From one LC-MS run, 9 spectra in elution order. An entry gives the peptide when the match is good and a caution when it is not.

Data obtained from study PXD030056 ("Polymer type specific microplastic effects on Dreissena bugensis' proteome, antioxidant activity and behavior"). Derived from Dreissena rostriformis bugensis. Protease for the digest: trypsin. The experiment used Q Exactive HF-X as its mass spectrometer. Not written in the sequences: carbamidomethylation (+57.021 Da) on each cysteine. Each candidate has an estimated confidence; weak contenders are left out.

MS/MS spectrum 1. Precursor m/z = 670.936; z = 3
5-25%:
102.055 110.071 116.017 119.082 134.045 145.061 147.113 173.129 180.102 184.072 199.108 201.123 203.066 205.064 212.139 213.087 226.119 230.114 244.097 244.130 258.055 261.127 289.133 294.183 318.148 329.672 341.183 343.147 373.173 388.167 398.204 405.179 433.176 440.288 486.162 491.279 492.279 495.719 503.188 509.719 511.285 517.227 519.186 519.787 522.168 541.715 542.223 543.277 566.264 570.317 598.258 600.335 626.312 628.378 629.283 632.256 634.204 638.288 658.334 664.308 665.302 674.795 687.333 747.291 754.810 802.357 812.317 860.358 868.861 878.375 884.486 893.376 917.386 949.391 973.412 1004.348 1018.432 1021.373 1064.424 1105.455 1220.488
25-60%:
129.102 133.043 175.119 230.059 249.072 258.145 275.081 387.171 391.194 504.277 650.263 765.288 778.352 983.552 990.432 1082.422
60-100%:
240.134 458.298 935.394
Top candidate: CNLN[+0.9840]CKDDPDNCISER
Chance of being right: 99%
Intensity explained: 27%
Protein match: Alpha-galactosidase (DPMN_107322, A0A9D4K6V2)
Neutral mass: 2009.786 Da
Matched peaks: 175.119 is y1, 391.194 is y3, 504.277 is y4, 664.308 is y5, 778.352 is y6, 893.376 is y7, 990.432 is y8, 495.719 is y8^2, 1105.455 is y9, 1220.488 is y10, 674.795 is y11^2, 754.810 is y12^2, 812.317 is y13^2, 868.861 is y14^2, 275.081 is b2, 388.167 is b3, 503.188 is b4, 1021.373 is b8, 244.130 is y4-17^2, 973.412 is y8-17, 860.358 is y14-17^2, 258.055 is b2-17, 486.162 is b4-17, 1004.348 is b8-17, 133.043 is a1, 519.186 is int(N[+0.9840]CKD), 102.055 is imm E

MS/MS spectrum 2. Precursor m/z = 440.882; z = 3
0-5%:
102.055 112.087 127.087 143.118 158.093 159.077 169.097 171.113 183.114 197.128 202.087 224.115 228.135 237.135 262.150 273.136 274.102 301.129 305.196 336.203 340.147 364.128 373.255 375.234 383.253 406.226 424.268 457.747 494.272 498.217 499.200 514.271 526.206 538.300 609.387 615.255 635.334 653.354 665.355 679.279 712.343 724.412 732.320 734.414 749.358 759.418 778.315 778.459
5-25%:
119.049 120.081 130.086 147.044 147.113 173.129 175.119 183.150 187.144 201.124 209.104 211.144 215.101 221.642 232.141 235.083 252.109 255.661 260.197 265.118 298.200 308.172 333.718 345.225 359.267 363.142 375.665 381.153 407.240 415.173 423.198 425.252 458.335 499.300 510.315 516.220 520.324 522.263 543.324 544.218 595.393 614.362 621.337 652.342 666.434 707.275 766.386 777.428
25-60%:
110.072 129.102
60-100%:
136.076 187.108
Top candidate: YENHYATPLGR
Chance of being right: 99%
Intensity explained: 37%
Neutral mass: 1319.624 Da
Specificity: one end was not made by the enzyme
Matched peaks: 175.119 is y1, 232.141 is y2, 345.225 is y3, 221.642 is y4^2, 543.324 is y5, 614.362 is y6, 777.428 is y7, 457.747 is y8^2, 544.218 is b4, 707.275 is b5, 778.315 is b6, 158.093 is y1-17, 424.268 is y4-18, 425.252 is y4-17, 759.418 is y7-18, 526.206 is b4-18, 381.153 is b6-17^2, 265.118 is a2, 516.220 is a4, 415.173 is int(NHY), 102.055 is imm E, 110.072 is imm H, 112.087 is imm R-17, 136.076 is imm Y

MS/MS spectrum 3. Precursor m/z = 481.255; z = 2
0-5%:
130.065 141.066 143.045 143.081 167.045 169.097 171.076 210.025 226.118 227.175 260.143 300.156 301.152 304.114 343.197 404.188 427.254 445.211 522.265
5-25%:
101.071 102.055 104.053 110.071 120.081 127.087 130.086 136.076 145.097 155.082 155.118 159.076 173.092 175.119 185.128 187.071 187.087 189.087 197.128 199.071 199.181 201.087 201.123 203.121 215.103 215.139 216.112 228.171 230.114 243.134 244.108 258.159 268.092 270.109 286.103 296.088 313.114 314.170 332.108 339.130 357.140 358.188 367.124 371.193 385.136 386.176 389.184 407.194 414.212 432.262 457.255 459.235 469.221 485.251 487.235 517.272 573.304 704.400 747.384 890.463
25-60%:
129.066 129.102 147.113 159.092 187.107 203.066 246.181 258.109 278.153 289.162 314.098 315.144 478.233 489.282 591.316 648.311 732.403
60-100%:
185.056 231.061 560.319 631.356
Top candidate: not identified
Neutral mass: 960.495 Da

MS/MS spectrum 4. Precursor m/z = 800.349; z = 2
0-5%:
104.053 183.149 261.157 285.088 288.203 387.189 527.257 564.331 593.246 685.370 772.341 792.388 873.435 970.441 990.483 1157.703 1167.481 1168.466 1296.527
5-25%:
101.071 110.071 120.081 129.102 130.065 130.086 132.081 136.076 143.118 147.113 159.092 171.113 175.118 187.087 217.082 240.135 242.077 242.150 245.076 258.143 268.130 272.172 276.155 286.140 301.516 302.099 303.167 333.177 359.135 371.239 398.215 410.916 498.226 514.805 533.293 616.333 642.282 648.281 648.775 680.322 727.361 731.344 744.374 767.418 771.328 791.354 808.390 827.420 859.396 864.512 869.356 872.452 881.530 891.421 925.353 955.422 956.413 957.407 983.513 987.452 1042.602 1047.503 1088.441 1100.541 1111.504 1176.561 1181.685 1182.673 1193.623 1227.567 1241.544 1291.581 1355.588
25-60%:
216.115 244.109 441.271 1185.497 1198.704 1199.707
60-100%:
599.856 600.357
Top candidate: DGIQPMWEDEHNK isolated at M+1
Chance of being right: 99%
Intensity explained: 19%
Protein match: EIF-4F 25 kDa subunit (DPMN_033193, A0A9D4RKX9)
Neutral mass: 1598.683 Da (M+1 peak)
Matched peaks: 147.113 is y1, 261.157 is y2, 398.215 is y3, 527.257 is y4, 771.328 is y6, 1088.441 is y8, 1185.497 is y9, 593.246 is y9^2, 286.140 is b3, 642.282 is b6, 957.407 is b8, 129.102 is y1-18, 130.086 is y1-17, 1167.481 is y9-18, 1168.466 is y9-17, 1296.527 is y10-17, 648.281 is y10-18^2, 648.775 is y10-17^2, 268.130 is b3-18, 258.143 is a3, 101.071 is imm Q, 104.053 is imm M, 110.071 is imm H, 159.092 is imm W

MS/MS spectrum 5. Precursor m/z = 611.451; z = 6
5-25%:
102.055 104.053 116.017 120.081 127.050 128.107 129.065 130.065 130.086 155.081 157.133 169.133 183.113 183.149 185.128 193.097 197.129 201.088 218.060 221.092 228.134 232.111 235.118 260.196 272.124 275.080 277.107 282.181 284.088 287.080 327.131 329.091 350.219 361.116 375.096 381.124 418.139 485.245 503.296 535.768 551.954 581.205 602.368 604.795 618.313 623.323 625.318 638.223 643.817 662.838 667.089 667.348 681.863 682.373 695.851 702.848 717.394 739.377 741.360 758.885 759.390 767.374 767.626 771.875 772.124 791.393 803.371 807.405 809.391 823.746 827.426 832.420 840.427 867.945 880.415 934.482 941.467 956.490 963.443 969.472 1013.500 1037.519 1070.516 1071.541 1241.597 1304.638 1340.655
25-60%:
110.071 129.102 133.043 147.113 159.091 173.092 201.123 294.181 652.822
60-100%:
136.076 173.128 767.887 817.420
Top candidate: AECGYGSCNPVKDDMINVHLVPHTHDDVGWLK
Chance of being right: 99%
Intensity explained: 45%
Protein match: alpha-mannosidase (DPMN_035724, A0A9D4M9P2)
Neutral mass: 3662.662 Da
Specificity: one end was not made by the enzyme
Matched peaks: 147.113 is y1, 260.196 is y2, 503.296 is y4, 602.368 is y5, 717.394 is y6, 832.420 is y7, 969.472 is y8, 485.245 is y8^2, 1070.516 is y9, 535.768 is y9^2, 1304.638 is y11, 652.822 is y11^2, 758.885 is y13^2, 827.426 is y14^2, 551.954 is y14^3, 823.746 is y21^3, 201.088 is b2, 361.116 is b3, 418.139 is b4, 581.205 is b5, 638.223 is b6, 129.102 is y1-18, 130.086 is y1-17, 643.817 is y11-18^2, 867.945 is y15-18^2, 173.092 is a2, 272.124 is int(DVG), 350.219 is int(VHL), 381.124 is int(CGY), 102.055 is imm E, 104.053 is imm M, 110.071 is imm H, 133.043 is imm C(cam), 136.076 is imm Y, 159.091 is imm W, 759.390 is y13^2 13C

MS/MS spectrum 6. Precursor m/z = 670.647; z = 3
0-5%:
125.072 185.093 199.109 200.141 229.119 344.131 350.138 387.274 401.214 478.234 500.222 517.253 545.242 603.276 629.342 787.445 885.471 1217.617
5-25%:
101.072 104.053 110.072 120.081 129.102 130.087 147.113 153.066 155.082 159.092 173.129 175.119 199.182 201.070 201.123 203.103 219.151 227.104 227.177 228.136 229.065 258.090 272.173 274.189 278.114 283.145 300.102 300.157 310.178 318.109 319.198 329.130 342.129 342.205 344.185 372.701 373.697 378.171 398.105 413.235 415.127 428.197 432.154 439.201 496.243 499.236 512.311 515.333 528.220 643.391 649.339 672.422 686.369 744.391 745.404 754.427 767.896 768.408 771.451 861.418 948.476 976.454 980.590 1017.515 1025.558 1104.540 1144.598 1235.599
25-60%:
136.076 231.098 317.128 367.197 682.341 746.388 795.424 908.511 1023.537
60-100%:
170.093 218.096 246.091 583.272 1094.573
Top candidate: FYQYYPEDMQQQIVR isolated at M+2
Chance of being right: 90%
Intensity explained: 12%
Neutral mass: 2008.919 Da (M+2 peak)
Matched peaks: 175.119 is y1, 274.189 is y2, 387.274 is y3, 515.333 is y4, 643.391 is y5, 771.451 is y6, 1017.515 is y8, 439.201 is b3, 754.427 is y6-17, 885.471 is y7-17, 283.145 is a2, 101.072 is imm Q, 104.053 is imm M, 120.081 is imm F, 136.076 is imm Y

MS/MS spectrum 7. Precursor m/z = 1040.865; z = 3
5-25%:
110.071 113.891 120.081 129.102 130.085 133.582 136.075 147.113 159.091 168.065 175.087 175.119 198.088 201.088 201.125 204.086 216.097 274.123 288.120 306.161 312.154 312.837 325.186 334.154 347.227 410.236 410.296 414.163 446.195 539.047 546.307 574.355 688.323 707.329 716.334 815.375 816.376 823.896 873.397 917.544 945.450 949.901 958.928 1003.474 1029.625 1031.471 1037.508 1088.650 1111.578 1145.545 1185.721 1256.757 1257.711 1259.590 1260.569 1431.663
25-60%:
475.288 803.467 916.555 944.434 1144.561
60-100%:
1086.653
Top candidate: SRSDLEQQSIDTANTSEAVGLITQVQSLK isolated at M+2
Chance of being right: 85%
Close rivals: SRSDLEQQSIDTAN[+0.9840]TSEAVGLITQVQSLK isolated at M+1 15%
Intensity explained: 62%
Protein match: Dynein heavy chain, cytoplasmic (DPMN_093307, A0A9D4R1R3)
Neutral mass: 3119.573 Da (M+2 peak)
Matched peaks (first sequence): 147.113 is y1, 347.227 is y3, 475.288 is y4, 574.355 is y5, 803.467 is y7, 916.555 is y8, 1029.625 is y9, 1086.653 is y10, 1185.721 is y11, 1256.757 is y12, 446.195 is b4, 688.323 is b6, 816.376 is b7, 944.434 is b8, 1031.471 is b9, 1144.561 is b10, 1259.590 is b11, 1431.663 is b13, 716.334 is b13^2, 823.896 is b15^2, 129.102 is y1-18, 130.085 is y1-17, 707.329 is b13-18^2, 815.375 is b15-17^2, 958.928 is b18-17^2, 1003.474 is a9, 198.088 is int(QS-18), 201.088 is int(EA), 201.125 is int(SI), 216.097 is int(QS), 288.120 is int(DTA)

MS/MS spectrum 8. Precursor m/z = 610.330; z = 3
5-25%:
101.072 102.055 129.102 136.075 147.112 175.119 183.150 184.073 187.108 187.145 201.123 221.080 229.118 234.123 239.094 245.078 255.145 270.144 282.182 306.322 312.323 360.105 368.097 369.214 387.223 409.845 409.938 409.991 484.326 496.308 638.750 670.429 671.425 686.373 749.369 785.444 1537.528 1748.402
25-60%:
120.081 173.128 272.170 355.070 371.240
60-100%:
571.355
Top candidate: LSSVIADIDEDVSIVPR isolated at M+1
Chance of being right: 99%
Intensity explained: 40%
Protein match: Radial spoke head protein 9 homolog (DPMN_097454, A0A9D4R6D7)
Neutral mass: 1827.968 Da (M+1 peak)
Matched peaks: 175.119 is y1, 272.170 is y2, 371.240 is y3, 484.326 is y4, 670.429 is y6, 785.444 is y7, 201.123 is b2, 387.223 is b4, 686.373 is b7, 255.145 is y2-17, 270.144 is b3-18, 369.214 is b4-18, 173.128 is a2, 187.108 is int(SV), 229.118 is int(DI), 245.078 is int(DE), 360.105 is int(DED), 102.055 is imm E

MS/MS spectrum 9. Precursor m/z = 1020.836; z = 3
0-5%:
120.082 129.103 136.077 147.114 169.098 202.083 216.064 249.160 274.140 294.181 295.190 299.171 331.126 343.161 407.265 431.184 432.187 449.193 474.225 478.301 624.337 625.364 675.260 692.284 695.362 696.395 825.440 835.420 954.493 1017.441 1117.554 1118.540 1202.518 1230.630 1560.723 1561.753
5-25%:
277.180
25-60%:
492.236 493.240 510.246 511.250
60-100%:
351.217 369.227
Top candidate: LDNYDAPDIANIAISNELYEEAFAIFK isolated at M+1
Chance of being right: 85%
Close rivals: LDNYDAPDIANIAISN[+0.9840]ELYEEAFAIFK 5%
Intensity explained: 7%
Protein match: Clathrin heavy chain (DPMN_010657, A0A9D4N2J7)
Neutral mass: 3059.486 Da (M+1 peak)
Matched peaks (first sequence): 147.114 is y1, 294.181 is y2, 407.265 is y3, 478.301 is y4, 625.364 is y5, 696.395 is y6, 825.440 is y7, 954.493 is y8, 1117.554 is y9, 1230.630 is y10, 343.161 is b3, 692.284 is b6, 1017.441 is b9, 1202.518 is b11, 675.260 is b6-17, 120.082 is imm F, 136.077 is imm Y